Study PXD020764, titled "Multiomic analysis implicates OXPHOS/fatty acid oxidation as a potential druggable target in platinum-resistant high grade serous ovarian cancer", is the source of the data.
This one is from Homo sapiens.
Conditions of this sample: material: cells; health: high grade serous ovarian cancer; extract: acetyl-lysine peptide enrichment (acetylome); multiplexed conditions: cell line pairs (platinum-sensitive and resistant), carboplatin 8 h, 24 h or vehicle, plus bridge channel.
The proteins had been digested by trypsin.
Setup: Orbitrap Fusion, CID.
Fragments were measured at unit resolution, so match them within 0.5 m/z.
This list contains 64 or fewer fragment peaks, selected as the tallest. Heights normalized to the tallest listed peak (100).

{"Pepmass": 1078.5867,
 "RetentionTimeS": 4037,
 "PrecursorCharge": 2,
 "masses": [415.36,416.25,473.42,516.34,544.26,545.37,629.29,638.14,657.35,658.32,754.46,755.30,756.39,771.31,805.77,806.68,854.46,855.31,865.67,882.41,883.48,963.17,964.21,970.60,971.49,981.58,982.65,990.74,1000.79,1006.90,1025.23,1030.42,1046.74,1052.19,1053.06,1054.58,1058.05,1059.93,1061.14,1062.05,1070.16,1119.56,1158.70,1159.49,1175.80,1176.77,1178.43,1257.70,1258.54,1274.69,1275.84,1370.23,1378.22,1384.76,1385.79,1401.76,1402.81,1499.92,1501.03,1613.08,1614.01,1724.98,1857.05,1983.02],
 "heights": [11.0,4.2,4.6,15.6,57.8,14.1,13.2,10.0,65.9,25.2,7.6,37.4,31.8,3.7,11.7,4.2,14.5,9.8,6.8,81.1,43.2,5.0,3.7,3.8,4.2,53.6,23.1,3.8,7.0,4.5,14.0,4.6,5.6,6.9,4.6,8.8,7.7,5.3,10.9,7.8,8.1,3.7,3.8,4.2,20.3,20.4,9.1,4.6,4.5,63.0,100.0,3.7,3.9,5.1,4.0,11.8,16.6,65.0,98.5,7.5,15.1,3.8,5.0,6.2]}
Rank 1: (+229.16)-ANELPQPPVPEPANAGK(+42.01)R [99%]
Formula: C92[13C]4H155N26[15N]O29
Organism: Homo sapiens
Neutral mass: 2155.159 Da
Order not fixed by the main ion series: A1-N2, P7-V9, P10-E11, P12-N14, A15-R18
Assigned peaks: b2 (415.36), b2 isotope (416.25), y4 (473.42), a3 (516.34), b3 (544.26), b3 isotope (545.37), a4 (629.29), y12++ (638.14), b4 (657.35), b5 (754.46), y7 (755.30), a6 (854.46), b6-NH3 (865.67), b6 (882.41), b6 isotope (883.48), y9 (981.58), y9 isotope (982.65), b9-NH3 (1158.70), y11-H2O (1159.49), b9 (1175.80), y12-NH3 (1257.70), y12-NH3 isotope (1258.54), y12 (1274.69), b11 (1401.76), y13 (1402.81), y14 (1499.92), y16-NH3 (1724.98)